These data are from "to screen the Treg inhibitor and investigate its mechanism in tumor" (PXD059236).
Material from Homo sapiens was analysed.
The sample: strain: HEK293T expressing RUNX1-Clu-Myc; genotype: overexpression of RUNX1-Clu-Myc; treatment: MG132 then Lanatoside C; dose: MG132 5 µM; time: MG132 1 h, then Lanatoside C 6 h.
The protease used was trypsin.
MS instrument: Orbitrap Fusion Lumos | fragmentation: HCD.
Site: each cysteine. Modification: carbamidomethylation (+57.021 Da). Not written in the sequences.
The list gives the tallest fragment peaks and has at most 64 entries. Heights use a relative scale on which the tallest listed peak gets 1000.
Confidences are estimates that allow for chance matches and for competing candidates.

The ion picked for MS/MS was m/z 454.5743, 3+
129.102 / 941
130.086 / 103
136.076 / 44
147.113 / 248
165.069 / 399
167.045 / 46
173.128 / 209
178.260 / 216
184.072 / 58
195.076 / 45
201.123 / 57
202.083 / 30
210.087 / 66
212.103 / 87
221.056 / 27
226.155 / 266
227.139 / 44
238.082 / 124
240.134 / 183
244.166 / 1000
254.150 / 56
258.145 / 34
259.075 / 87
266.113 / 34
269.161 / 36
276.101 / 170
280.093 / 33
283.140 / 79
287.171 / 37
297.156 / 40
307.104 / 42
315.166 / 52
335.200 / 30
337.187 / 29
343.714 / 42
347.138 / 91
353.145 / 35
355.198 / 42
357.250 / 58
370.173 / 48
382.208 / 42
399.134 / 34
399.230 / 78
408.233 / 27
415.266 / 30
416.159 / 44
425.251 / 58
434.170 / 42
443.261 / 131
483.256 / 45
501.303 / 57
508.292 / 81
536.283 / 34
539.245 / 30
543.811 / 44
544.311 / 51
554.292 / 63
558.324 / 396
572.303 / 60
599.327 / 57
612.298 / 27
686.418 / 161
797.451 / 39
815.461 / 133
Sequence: M(+15.99)QASIEKGGSLPK [very high]
PTMs: oxidation on M1; Calculated monoisotopic mass: 1360.7021 Da; Mass error: -0.7 ppm; Cleavages seen: 10 of 12; Protein: Nucleophosmin (NPM1, P06748); Taxon: Homo sapiens; Neutral mass: 1360.701 Da
Fragment assignments: 147.113 -> y1, 244.166 -> y2, 357.250 -> y3, 501.303 -> y5, 558.324 -> y6, 686.418 -> y7, 343.714 -> y7^2+, 815.461 -> y8, 408.233 -> y8^2+, 508.292 -> y10^2+, 543.811 -> y11^2+, 276.101 -> b2, 347.138 -> b3, 434.170 -> b4, 129.102 -> y1-H2O, 130.086 -> y1-NH3, 226.155 -> y2-H2O, 227.139 -> y2-NH3, 335.200 -> y7-NH3^2+, 797.451 -> y8-H2O, 399.230 -> y8-H2O^2+, 599.327 -> y12-NH3^2+, 212.103 -> b2-CH4SO, 259.075 -> b2-NH3, 283.140 -> b3-CH4SO, 370.173 -> b4-CH4SO, 416.159 -> b4-H2O, 483.256 -> b5-CH4SO, 612.298 -> b6-CH4SO, 173.128 -> SI-CO internal, 184.072 -> GGS-H2O internal, 201.123 -> SI internal, 202.083 -> GGS internal, 240.134 -> EK-H2O internal, 258.145 -> EK internal, 297.156 -> EKG-H2O internal, 315.166 -> EKG internal, 355.198 -> GSLP internal, 544.311 -> y11^2+ 13C